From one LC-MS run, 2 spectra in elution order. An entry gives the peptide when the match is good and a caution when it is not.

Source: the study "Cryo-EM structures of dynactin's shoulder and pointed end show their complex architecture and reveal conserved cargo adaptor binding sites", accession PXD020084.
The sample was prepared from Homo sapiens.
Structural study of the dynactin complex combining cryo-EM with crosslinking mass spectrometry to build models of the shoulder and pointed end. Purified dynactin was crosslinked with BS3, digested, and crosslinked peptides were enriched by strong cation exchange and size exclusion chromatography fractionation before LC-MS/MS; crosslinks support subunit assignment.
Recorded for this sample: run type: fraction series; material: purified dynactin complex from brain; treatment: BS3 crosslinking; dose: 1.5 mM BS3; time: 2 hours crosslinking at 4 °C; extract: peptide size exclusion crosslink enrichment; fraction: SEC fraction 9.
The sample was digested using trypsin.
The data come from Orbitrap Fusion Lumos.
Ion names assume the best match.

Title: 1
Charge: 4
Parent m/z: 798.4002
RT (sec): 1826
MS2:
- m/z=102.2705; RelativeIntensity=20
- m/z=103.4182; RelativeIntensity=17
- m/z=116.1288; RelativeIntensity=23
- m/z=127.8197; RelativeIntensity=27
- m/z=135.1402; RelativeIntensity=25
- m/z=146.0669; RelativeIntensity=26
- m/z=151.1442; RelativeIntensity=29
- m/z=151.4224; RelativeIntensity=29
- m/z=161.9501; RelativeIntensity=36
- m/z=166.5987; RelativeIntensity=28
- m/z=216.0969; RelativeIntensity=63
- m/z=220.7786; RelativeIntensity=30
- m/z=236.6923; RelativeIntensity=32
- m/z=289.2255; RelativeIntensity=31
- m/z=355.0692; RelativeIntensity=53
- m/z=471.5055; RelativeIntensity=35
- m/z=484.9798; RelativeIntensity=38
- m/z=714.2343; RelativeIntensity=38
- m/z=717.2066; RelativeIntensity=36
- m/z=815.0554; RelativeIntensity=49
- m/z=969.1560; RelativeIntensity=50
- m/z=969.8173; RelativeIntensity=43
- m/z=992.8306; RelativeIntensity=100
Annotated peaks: no assignments
Peptide matches: none found

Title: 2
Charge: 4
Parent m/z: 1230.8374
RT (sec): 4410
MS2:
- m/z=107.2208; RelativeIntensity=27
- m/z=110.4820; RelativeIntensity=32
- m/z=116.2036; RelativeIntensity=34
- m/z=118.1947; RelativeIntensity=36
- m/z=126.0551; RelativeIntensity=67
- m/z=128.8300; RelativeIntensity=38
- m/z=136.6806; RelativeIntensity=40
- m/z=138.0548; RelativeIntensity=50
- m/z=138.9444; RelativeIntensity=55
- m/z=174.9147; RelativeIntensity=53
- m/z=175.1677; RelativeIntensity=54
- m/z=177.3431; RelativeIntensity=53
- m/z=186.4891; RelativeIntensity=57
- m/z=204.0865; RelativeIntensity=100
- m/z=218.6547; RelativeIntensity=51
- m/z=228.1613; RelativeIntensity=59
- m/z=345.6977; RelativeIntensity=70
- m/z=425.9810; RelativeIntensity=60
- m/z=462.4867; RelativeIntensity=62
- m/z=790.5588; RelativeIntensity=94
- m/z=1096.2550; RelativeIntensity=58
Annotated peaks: no assignments
Peptide matches: unidentified